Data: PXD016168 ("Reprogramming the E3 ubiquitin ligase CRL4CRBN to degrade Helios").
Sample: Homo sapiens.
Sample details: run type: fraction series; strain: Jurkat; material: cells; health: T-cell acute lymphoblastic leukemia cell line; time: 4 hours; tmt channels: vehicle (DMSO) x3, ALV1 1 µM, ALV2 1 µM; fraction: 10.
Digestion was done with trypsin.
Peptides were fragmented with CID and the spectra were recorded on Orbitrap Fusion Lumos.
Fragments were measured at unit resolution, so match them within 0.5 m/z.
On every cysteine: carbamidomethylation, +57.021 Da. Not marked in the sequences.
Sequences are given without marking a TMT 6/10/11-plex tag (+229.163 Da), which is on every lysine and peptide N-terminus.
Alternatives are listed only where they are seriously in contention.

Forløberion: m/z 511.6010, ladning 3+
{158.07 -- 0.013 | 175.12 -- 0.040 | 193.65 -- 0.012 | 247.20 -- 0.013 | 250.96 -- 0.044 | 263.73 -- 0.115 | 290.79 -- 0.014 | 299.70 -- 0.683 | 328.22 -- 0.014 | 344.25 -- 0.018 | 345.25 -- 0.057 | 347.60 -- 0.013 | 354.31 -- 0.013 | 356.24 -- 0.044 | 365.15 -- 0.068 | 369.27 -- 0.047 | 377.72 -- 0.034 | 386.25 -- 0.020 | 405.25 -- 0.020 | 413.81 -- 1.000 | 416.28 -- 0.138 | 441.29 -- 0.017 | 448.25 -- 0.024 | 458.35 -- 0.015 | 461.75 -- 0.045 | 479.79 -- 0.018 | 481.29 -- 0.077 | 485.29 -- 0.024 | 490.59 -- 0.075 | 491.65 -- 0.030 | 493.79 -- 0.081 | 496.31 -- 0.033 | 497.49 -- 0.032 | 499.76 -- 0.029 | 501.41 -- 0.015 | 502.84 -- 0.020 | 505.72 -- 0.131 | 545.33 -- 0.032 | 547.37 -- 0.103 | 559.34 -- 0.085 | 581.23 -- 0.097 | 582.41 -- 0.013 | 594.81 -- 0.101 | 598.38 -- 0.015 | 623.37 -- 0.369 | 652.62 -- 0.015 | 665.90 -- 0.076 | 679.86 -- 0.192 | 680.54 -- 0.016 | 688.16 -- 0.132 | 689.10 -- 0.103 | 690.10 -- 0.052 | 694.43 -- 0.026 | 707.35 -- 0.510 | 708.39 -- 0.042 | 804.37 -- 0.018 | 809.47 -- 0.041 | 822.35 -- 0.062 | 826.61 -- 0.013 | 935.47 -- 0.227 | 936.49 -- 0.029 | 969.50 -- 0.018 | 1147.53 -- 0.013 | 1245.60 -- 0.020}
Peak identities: 175.12 [y1 +R] | 345.25 [y3 +GL] | 416.28 [y4 +A] | 547.37 [y5 +M] | 707.35 [y6 +C] | 822.35 [y7 +D] | 935.47 [y8 +L] | 1147.53 [y10 +PD] | 386.25 [b1 +R] | 598.38 [b3 +PD] | 299.70 [b3 2+] | 356.24 [b4 2+ +L] | 413.81 [b5 2+ +D] | 493.79 [b6 2+ +C] | 559.34 [b7 2+ +M] | 594.81 [b8 2+ +A] | 1245.60 [b9 +G] | 623.37 [b9 2+] | 679.86 [b10 2+ +L] | 694.43 [b4-NH3] | 809.47 [b5-NH3] | 505.72 [precursor-H2O 3+] | 708.39 [y6 isotope] | 936.49 [y8 isotope]
Candidates: {"RPDLDCMAGLR": "secure, 99%"}
Mods: only the fixed ones; Elemental formula: C60[13C]4H110N19[15N]O19S2; Explained intensity: 73%; Bond coverage: 9 of 10; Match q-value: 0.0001; Protein's organism: Homo sapiens